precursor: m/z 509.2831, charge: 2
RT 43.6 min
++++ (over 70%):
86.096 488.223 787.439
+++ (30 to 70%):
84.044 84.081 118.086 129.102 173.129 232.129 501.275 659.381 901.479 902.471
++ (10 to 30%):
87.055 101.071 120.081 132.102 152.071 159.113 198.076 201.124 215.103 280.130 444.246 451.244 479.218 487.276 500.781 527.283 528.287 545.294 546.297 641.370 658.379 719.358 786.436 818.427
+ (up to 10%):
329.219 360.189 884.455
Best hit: KSLDTLQNV (near certain, 99%)
Chemical formula: C43H76N12O16; Calculated mass: 1016.5502 Da; Bond coverage: 6 of 8; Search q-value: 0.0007; Neutral mass: 1016.552 Da; Order taken from the database: K1-L3
Fragment assignments: 84.044 [imm Q-NH3] | 84.081 [imm K-NH3] | 86.096 [imm L/I] | 87.055 [imm N] | 101.071 [imm Q] | 118.086 [y1] | 215.103 [y2-NH3] | 232.129 [y2] | 329.219 [b3] | 360.189 [y3] | 444.246 [b4] | 527.283 [b5-H2O] | 545.294 [b5] | 658.379 [b6] | 786.436 [b7]

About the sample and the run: organism=Homo sapiens. The sample: run type: fraction series; strain: SK-N-MC expressing HLA-A*02:01; material: cells; health: Ewing sarcoma; treatment: interferon gamma; dose: 100 IU/mL; time: 24 h; extract: HLA class I peptides (bb7.2 immunoprecipitation); fraction: 5. Peptides analyzed as is, no protease digest. Spectra were acquired by HCD fragmentation; the instrument was Orbitrap Fusion.